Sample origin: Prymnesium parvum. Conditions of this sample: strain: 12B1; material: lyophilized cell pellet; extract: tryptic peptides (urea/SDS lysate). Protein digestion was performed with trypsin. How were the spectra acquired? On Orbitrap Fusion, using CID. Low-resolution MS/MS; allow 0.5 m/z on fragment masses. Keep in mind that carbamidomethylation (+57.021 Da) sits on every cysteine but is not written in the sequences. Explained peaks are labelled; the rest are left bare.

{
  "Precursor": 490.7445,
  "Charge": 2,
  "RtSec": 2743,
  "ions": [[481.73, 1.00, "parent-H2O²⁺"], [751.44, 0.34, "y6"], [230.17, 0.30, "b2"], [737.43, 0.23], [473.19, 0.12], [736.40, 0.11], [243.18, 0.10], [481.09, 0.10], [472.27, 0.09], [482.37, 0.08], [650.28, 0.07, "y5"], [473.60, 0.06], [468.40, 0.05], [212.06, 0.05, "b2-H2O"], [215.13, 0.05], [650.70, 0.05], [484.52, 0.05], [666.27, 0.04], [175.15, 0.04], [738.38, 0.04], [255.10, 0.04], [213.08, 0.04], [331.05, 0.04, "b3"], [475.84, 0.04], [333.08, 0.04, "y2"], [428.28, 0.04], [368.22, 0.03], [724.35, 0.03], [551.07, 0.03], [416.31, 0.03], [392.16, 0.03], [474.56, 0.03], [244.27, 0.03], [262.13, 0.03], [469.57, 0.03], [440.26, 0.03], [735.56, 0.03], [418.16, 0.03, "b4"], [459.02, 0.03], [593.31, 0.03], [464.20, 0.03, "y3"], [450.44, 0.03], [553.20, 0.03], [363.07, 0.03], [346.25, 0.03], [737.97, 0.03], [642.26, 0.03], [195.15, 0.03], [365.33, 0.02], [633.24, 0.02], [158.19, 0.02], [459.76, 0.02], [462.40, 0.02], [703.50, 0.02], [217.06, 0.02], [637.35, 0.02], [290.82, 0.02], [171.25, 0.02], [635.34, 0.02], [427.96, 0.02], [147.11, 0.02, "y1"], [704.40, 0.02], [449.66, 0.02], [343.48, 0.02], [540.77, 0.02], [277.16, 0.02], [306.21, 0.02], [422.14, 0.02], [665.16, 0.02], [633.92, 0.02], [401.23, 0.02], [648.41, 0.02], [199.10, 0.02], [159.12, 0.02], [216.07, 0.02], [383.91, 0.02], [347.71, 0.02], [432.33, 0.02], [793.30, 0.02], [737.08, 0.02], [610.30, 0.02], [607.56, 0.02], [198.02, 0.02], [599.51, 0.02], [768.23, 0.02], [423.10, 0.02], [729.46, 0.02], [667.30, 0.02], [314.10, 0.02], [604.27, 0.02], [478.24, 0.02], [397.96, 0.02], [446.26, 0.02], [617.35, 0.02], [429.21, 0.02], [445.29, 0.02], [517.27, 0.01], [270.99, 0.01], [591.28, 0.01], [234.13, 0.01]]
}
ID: TQTSVMWK
Confidence: 98%
PTMs: none
Theoretical neutral mass: 979.4797 Da
Share of listed intensity explained: 40%
Bond coverage: 6 of 7
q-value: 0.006
From protein: Ion transport domain-containing protein (AB1Y20_016059, A0AB34JZJ7)
Position in protein: 300-307
Precursor neutral mass: 979.474 Da